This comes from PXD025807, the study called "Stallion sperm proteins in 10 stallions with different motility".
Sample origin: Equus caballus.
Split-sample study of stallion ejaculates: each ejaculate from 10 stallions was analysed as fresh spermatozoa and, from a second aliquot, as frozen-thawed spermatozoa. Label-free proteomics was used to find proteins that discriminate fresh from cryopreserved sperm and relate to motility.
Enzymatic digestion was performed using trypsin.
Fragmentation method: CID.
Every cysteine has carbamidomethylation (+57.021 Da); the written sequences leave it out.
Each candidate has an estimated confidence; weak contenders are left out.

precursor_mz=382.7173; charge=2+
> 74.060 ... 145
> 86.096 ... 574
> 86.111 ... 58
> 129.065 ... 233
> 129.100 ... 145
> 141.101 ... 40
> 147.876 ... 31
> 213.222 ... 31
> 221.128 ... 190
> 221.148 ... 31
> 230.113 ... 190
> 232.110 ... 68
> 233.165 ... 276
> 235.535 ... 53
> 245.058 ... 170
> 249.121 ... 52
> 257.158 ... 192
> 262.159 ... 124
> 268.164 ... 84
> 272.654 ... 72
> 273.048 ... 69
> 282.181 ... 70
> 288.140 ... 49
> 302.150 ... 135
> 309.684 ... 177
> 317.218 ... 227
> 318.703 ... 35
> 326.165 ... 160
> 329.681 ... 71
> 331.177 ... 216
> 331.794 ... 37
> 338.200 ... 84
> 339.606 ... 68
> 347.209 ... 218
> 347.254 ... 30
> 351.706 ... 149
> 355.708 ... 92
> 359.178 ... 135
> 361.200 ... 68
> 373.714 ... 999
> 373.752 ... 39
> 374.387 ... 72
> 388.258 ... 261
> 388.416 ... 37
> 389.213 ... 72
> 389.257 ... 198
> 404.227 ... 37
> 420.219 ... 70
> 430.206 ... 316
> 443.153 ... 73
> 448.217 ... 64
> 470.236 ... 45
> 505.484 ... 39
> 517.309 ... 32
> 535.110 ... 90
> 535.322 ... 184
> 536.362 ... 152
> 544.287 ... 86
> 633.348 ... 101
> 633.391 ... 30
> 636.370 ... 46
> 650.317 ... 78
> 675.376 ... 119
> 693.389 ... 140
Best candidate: AGTFAGKI - 0.99
Mods: none | Chemical formula: C35H57N9O10 | Precursor error: -3.6 ppm | Bonds covered: 5 of 7 | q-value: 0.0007 | Source protein: Cytochrome c oxidase subunit 6B2 (GARIN5B, A0A3Q2IBE6) | Protein positions: 172-179
Peak assignments:
> 74.060 ... 145 = Imm-T
> 86.096 ... 574 = Imm-L/I
> 86.111 ... 58 = ?
> 129.065 ... 233 = b2
> 129.100 ... 145 = ?
> 141.101 ... 40 = ?
> 147.876 ... 31 = ?
> 213.222 ... 31 = ?
> 221.128 ... 190 = internal TF-CO
> 221.148 ... 31 = ?
> 230.113 ... 190 = b3
> 232.110 ... 68 = ?
> 233.165 ... 276 = ?
> 235.535 ... 53 = ?
> 245.058 ... 170 = ?
> 249.121 ... 52 = internal TF
> 257.158 ... 192 = internal AGK
> 262.159 ... 124 = ?
> 268.164 ... 84 = y5²⁺
> 272.654 ... 72 = ?
> 273.048 ... 69 = ?
> 282.181 ... 70 = ?
> 288.140 ... 49 = ?
> 302.150 ... 135 = ?
> 309.684 ... 177 = y6-H2O²⁺
> 317.218 ... 227 = y3
> 318.703 ... 35 = ?
> 326.165 ... 160 = ?
> 329.681 ... 71 = ?
> 331.177 ... 216 = ?
> 331.794 ... 37 = ?
> 338.200 ... 84 = ?
> 339.606 ... 68 = ?
> 347.209 ... 218 = ?
> 347.254 ... 30 = ?
> 351.706 ... 149 = ?
> 355.708 ... 92 = ?
> 359.178 ... 135 = ?
> 361.200 ... 68 = ?
> 373.714 ... 999 = precursor-H2O²⁺
> 373.752 ... 39 = ?
> 374.387 ... 72 = ?
> 388.258 ... 261 = y4
> 388.416 ... 37 = ?
> 389.213 ... 72 = ?
> 389.257 ... 198 = ?
> 404.227 ... 37 = internal FAGK
> 420.219 ... 70 = ?
> 430.206 ... 316 = b5-H2O
> 443.153 ... 73 = ?
> 448.217 ... 64 = b5
> 470.236 ... 45 = ?
> 505.484 ... 39 = ?
> 517.309 ... 32 = ?
> 535.110 ... 90 = ?
> 535.322 ... 184 = y5
> 536.362 ... 152 = ?
> 544.287 ... 86 = ?
> 633.348 ... 101 = ?
> 633.391 ... 30 = ?
> 636.370 ... 46 = y6
> 650.317 ... 78 = ?
> 675.376 ... 119 = y7-H2O
> 693.389 ... 140 = y7